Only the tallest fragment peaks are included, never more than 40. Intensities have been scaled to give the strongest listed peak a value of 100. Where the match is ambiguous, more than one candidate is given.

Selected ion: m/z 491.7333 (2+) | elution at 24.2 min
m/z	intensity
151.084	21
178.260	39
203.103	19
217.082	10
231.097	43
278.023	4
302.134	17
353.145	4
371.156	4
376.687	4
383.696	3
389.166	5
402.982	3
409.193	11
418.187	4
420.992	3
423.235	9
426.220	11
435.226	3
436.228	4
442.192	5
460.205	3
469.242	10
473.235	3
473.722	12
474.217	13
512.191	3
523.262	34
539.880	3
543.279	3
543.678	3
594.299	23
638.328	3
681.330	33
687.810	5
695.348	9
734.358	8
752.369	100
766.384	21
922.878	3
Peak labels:
203.103	a2
231.097	b2
302.134	b3
371.156	b4-18
376.687	y7^2
389.166	b4
409.193	b8^2
436.228	y3
442.192	b5-18
460.205	b5
523.262	y4
594.299	y5
681.330	y6
734.358	y7-18
752.369	y7
First choice: TEASASNRF (prob. 0.99)
Formula: C40H63N13O16; Calculated mass: 981.4516 Da; Error: +0.5 ppm; Matched intensity: 60%; Bond coverage: 6 of 8; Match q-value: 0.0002; Organism: Homo sapiens; Precursor neutral mass: 981.452 Da; Residues whose order the peaks leave open: T1-E2, N7-R8

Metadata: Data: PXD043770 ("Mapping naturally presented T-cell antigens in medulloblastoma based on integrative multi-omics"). The analysed material came from Homo sapiens. Sample conditions: material: brain tumor tissue; clinical group: medulloblastoma; extract: HLA class I immunoprecipitation (W6/32). Digestion protocol: none (no protease). The fragmentation method was CID, and the measurements were made on Orbitrap Fusion Lumos.